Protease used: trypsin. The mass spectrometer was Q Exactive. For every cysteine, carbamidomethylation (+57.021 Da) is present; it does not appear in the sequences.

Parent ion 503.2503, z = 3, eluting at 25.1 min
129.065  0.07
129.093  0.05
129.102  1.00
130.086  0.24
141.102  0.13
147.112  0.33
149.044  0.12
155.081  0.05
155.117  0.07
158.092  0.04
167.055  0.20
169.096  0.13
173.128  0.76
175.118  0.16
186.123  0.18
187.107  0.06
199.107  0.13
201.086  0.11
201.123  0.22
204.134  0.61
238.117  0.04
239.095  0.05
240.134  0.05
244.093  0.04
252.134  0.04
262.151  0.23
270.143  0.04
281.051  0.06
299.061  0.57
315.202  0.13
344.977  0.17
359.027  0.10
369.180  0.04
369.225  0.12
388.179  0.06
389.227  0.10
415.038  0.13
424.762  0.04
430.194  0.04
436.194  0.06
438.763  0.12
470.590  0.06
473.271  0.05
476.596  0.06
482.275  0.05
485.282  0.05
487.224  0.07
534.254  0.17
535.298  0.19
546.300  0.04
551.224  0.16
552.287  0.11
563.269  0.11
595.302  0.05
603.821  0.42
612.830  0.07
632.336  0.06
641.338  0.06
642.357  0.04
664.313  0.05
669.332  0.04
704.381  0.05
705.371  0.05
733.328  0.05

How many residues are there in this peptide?
Residues: 13.

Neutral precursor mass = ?
1506.729 Da, which is the difference m/z − 1.00728 multiplied by 3.

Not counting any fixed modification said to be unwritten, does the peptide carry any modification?
Yes. Modification list: phosphorylation on S2.

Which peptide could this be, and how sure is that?
RS[Phospho]RPLNAVSQDGK (very high, 99%)

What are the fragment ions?
- y1-H2O, 129.102
- y1-NH3, 130.086
- y1, 147.112
- y2-H2O, 186.123
- y2-NH3, 187.107
- y2, 204.134
- b7-H3PO4^2+, 389.227
- y4-NH3, 430.194
- b8-H3PO4^2+, 438.763
- precursor-H3PO4^3+, 470.590
- b9-H3PO4^2+, 482.275
- y5, 534.254
- b10-H3PO4^2+, 546.300
- b10^2+, 595.302
- b11-H3PO4^2+, 603.821
- b12-H3PO4^2+, 632.336

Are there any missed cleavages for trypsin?
The number of missed sites is 1: after R1.